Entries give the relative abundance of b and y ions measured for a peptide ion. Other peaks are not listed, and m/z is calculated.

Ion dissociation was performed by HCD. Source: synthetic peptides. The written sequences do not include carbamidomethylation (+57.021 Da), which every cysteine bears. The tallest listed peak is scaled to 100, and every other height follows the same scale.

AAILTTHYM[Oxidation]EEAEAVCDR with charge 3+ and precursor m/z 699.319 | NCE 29
143.081 26 b2
175.119 21 y1
256.166 64 b3
275.126 3 y4(2+)
290.146 8 y2
310.645 2 y5(2+)
369.250 11 b4
450.177 42 y3
549.245 44 y4
574.276 5 b10(2+)
620.282 74 y5
638.798 12 b11(2+)
674.316 6 b12(2+)
708.404 5 b7
738.837 4 b13(2+)
749.325 55 y6
763.306 35 y12(2+)
813.830 23 y13(2+)
820.362 53 y7
864.354 86 y14(2+)
871.467 6 b8
920.896 100 y15(2+)
949.404 15 y8
977.438 47 y16(2+)
1012.956 9 y17(2+)
1018.503 11 b9
1078.447 16 y9
1147.545 9 b10
1225.482 9 y10
1276.588 10 b11
1347.625 6 b12
1388.546 12 y11

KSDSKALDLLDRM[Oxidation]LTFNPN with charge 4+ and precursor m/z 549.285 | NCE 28
133.061 9 y1
216.134 1 b2
230.114 100 y2
331.161 4 b3
344.156 1 y3
365.708 3 b7(2+)
423.222 7 b8(2+)
479.764 9 b9(2+)
497.261 3 b13(3+)
534.956 11 b14(3+)
536.306 5 b10(2+)
546.288 3 b5
568.638 38 b15(3+)
593.819 2 b11(2+)
617.325 3 b6
617.661 9 b16(3+)
655.675 44 b17(3+)
671.870 1 b12(2+)
730.409 2 b7
745.388 4 b13(2+)
801.930 16 b14(2+)
845.436 3 b8
852.453 32 b15(2+)
925.988 26 b16(2+)
958.520 2 b9
983.009 2 b17(2+)
1008.493 1 y8

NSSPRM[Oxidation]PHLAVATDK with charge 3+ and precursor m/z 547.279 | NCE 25
147.113 18 y1
462.211 18 b8(2+)
518.753 18 b9(2+)
542.268 18 b5
549.784 18 y10(2+)
554.272 9 b10(2+)
603.806 36 b11(2+)
604.330 9 y6
627.835 64 y11(2+)
676.361 100 y12(2+)
717.414 9 y7
719.877 82 y13(2+)
747.362 27 b14(2+)

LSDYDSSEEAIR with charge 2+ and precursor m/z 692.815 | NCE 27
175.119 20 y1
201.123 48 b2
288.203 9 y2
316.150 63 b3
359.240 16 y3
479.214 8 b4
488.283 18 y4
535.243 7 y9(2+)
592.757 4 y10(2+)
594.241 17 b5
617.325 20 y5
636.273 8 y11(2+)
681.273 3 b6
704.357 42 y6
791.389 83 y7
897.347 1 b8
906.416 100 y8
1069.480 41 y9
1097.427 1 b10
1184.507 55 y10
1271.539 36 y11

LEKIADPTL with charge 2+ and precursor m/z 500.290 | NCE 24
132.102 51 y1
233.150 21 y2
243.134 43 b2
330.202 72 y3
335.692 4 b6(2+)
371.229 5 b3
384.219 34 b7(2+)
434.742 100 b8(2+)
445.229 35 y4
484.313 16 b4
516.266 3 y5
555.350 50 b5
629.350 6 y6
670.377 93 b6
757.445 65 y7
767.430 15 b7
868.477 87 b8
886.488 27 y8

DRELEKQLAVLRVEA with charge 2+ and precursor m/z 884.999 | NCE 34
272.135 11 b2
401.178 6 b3
474.267 6 y4
587.351 6 y5
643.305 17 b5
686.420 6 y6
726.420 22 b12(2+)
757.457 11 y7
827.486 100 y14(2+)
840.476 22 b14(2+)
870.541 11 y8
998.599 11 y9
1126.694 17 y10

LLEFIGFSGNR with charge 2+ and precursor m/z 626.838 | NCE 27
175.119 1 y1
227.175 38 b2
346.183 6 y3
356.218 26 b3
375.698 2 y7(2+)
433.215 15 y4
449.233 1 y8(2+)
503.286 23 b4
513.754 2 y9(2+)
570.296 1 y10(2+)
580.284 14 y5
616.370 4 b5
637.305 100 y6
673.392 1 b6
750.389 34 y7
897.458 31 y8
1026.500 35 y9
1139.584 3 y10

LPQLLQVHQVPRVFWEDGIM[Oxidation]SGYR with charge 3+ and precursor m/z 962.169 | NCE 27
175.119 10 y1
211.144 14 b2
339.203 67 b3
452.287 67 b4
565.371 31 b5
693.429 26 b6
705.422 9 b12(2+)
792.498 26 b7
799.377 41 y7
864.912 64 y14(2+)
914.446 22 y15(2+)
929.557 16 b8
978.475 40 y16(2+)
1043.565 29 b17(2+)
1047.005 100 y17(2+)
1057.615 17 b9
1096.539 52 y18(2+)
1156.684 24 b10
1160.568 78 y19(2+)
1217.110 69 y20(2+)
1229.526 9 y10
1273.652 36 y21(2+)
1274.162 55 b22(2+)
1337.682 26 y22(2+)
1376.594 5 y11

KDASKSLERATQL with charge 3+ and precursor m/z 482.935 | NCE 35
132.102 100 y1
244.129 22 b2
260.160 7 y2
265.650 5 b5(2+)
309.166 7 b6(2+)
315.166 17 b3
365.708 5 b7(2+)
402.198 20 b4
508.280 12 b9(2+)
523.304 10 y9(2+)
530.293 51 b5
543.799 12 b10(2+)
566.820 10 y10(2+)
588.346 17 y5
594.323 76 b11(2+)
602.338 17 y11(2+)
617.325 5 b6
658.352 68 b12(2+)
659.852 46 y12(2+)
717.389 37 y6
830.473 24 y7
917.505 37 y8
1045.600 2 y9